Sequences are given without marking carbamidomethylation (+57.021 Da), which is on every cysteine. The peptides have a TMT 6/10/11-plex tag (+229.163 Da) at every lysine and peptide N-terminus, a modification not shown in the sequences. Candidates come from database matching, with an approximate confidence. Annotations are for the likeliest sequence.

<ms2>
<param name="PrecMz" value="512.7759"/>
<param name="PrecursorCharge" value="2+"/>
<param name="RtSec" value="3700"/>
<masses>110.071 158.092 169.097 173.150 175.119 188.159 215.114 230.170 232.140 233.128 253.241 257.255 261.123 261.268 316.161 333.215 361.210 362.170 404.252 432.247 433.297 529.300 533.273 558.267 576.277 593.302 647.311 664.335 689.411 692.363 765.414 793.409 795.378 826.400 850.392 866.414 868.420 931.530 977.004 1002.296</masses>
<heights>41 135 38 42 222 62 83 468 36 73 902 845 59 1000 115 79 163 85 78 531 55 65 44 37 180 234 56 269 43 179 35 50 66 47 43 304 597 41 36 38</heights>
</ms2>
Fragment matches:
mz,ion
175.119,y1
232.140,y2
593.302,y5
664.335,y6
361.210,b1
432.247,b2
529.300,b3
692.363,b4
793.409,b5
158.092,y1-NH3
215.114,y2-NH3
316.161,y3-NH3
576.277,y5-NH3
647.311,y6-NH3
333.215,a1
404.252,a2
765.414,a5
362.170,internal PYT
230.170,intact tag
Top candidate: MAPYTGR (0.99)
Modified residues: only the fixed ones
Elemental formula: C42[13C]4H74N11[15N]O12S
Theoretical neutral mass: 1023.5374 Da
Bonds covered: 6 of 6
From protein: Actinin alpha (MGAL_10B074205, A0A8B6H3U1)
Location: 673-679
Observed mass: 1023.537 Da

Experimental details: Sampled organism(s): Mytilus galloprovincialis. Sample conditions: run type: fraction series; material: gills; mixed conditions: control, solvent control (acetone) and TDCPP 10 µg/L at 7 and 28 days; extract: high pH reversed-phase peptide fraction; fraction: fraction 5. Protease for the digest: trypsin. Measurements were performed with LTQ Orbitrap Elite as the instrument.